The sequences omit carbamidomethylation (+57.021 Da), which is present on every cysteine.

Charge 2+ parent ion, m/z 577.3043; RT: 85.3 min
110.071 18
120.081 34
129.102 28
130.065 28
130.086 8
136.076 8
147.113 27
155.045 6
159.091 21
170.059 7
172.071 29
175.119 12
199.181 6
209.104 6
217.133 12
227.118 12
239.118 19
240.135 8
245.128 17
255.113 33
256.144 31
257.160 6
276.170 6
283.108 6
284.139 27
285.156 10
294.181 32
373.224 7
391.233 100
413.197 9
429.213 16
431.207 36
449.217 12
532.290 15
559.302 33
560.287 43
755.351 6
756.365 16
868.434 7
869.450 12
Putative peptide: GNILSYW(+31.99)IR
Certainty: 70%
Next best: none
Precursor neutral mass: 1152.594 Da
Peak assignments: b(2) 172.071, immonium W 159.091, y(5) 756.365, y(6) 869.450, y(1) 175.119, b(3) 285.156, immonium Y 136.076, a(3) 257.160, b(2)-NH3 155.045

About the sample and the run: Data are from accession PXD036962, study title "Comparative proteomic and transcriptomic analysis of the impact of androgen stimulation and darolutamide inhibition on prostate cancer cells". In terms of species, the sample is from Homo sapiens. Sample details: strain: VCaP; material: prostate cancer cell line. Protease used: trypsin. The measurements used Q Exactive Plus as the mass spectrometer and HCD for fragmentation.